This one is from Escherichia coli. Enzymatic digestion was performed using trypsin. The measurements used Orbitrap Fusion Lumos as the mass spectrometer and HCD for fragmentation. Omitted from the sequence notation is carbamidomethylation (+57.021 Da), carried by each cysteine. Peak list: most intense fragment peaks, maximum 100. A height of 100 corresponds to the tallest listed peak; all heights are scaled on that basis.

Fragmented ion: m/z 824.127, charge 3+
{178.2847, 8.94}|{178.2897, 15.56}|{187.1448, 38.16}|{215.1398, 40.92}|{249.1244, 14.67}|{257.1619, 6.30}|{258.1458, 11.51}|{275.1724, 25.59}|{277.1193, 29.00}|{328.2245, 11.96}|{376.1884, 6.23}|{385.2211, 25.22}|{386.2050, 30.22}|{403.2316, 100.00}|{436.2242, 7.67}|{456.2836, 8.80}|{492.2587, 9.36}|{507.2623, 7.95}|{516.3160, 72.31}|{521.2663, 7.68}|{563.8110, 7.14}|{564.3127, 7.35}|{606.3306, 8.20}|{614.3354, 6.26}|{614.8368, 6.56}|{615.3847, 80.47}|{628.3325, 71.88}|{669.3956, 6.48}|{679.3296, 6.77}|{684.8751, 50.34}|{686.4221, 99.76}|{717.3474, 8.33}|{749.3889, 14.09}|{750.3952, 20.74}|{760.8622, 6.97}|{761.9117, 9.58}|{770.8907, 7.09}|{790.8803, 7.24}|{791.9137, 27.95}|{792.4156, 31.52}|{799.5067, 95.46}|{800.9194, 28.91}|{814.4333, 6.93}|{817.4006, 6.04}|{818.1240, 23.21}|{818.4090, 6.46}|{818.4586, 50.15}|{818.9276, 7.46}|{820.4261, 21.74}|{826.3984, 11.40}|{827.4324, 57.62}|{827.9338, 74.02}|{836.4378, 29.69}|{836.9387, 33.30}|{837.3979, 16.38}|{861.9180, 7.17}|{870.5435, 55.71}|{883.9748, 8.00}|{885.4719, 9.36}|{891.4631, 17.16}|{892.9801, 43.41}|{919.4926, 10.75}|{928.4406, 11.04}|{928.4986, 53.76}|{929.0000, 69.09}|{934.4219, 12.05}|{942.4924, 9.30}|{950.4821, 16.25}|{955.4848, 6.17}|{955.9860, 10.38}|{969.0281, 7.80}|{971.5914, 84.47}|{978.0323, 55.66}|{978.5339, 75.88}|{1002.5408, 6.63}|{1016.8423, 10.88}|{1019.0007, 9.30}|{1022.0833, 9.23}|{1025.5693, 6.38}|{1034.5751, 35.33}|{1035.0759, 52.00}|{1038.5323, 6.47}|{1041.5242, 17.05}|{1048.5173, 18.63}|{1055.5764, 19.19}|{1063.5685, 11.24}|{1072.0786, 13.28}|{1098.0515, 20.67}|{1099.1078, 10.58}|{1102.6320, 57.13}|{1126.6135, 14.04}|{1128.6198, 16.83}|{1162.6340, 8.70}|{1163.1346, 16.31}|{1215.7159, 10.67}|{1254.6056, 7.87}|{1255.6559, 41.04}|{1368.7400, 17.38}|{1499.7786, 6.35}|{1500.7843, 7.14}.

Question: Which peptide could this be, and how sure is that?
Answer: TLLGADDKAGIAEIMTALAVLQQK - firm, 99%

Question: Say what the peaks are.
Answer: 187.1448 -> a2; 215.1398 -> b2; 257.1619 -> y2-H2O; 258.1458 -> y2-NH3; 275.1724 -> y2; 328.2245 -> b3; 385.2211 -> y3-H2O; 386.2050 -> y3-NH3; 403.2316 -> y3; 456.2836 -> b5; 516.3160 -> y4; 563.8110 -> b12²⁺; 564.3127 -> b12²⁺ isotope; 615.3847 -> y5; 628.3325 -> b13²⁺; 669.3956 -> y6-NH3; 684.8751 -> b14²⁺; 686.4221 -> y6; 750.3952 -> b15²⁺; 791.9137 -> b16-H2O²⁺; 792.4156 -> b16-H2O²⁺ isotope; 799.5067 -> y7; 800.9194 -> b16²⁺; 814.4333 -> b8; 818.1240 -> p-H2O³⁺; 818.4586 -> p-NH3³⁺; 827.4324 -> b17-H2O²⁺; 827.9338 -> b17-H2O²⁺ isotope; 836.4378 -> b17²⁺; 836.9387 -> b17²⁺ isotope; 870.5435 -> y8; 883.9748 -> b18-H2O²⁺; 885.4719 -> b9; 892.9801 -> b18²⁺; 919.4926 -> b19-H2O²⁺; 928.4986 -> b19²⁺; 929.0000 -> b19²⁺ isotope; 942.4924 -> b10; 969.0281 -> b20-H2O²⁺; 971.5914 -> y9; 978.0323 -> b20²⁺; 978.5339 -> b20²⁺ isotope; 1025.5693 -> b21-H2O²⁺; 1034.5751 -> b21²⁺; 1035.0759 -> b21²⁺ isotope; 1055.5764 -> b11; 1063.5685 -> y21-NH3²⁺; 1072.0786 -> y21²⁺; 1102.6320 -> y10; 1126.6135 -> b12; 1128.6198 -> y22²⁺; 1162.6340 -> b23²⁺; 1163.1346 -> b23²⁺ isotope; 1215.7159 -> y11; 1255.6559 -> b13; 1368.7400 -> b14; 1499.7786 -> b15; 1500.7843 -> b15 isotope

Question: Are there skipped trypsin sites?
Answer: 1, located after K8.

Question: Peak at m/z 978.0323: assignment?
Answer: It is b20²⁺ at m/z 978.0323: the first 20 residues (TLLGADDKAGIAEIMTALAV), charge 2+.

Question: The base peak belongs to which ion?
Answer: m/z: 403.2316 | Ion: y3 | Description: the last 3 residues (QQK), charge 1+